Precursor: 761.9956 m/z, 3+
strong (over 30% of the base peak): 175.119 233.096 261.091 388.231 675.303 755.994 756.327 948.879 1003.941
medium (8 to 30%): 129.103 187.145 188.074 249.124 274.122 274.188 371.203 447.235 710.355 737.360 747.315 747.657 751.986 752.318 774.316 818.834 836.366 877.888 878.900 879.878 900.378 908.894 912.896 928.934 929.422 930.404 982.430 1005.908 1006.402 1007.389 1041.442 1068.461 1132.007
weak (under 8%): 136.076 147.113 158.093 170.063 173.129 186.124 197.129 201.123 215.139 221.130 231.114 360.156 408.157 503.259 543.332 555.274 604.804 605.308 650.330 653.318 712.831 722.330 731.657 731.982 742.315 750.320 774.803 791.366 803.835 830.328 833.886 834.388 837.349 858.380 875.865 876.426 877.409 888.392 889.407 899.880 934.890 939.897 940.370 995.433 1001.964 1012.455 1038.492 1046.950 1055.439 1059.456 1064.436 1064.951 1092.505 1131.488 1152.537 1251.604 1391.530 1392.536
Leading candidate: none found
Observed mass: 2282.965 Da

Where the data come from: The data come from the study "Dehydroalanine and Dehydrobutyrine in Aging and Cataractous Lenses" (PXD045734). Species: Homo sapiens. The sample: material: lens fiber cells; extract: urea-insoluble fraction. Protein digestion was performed with trypsin. How were the spectra acquired? On Q Exactive, using HCD.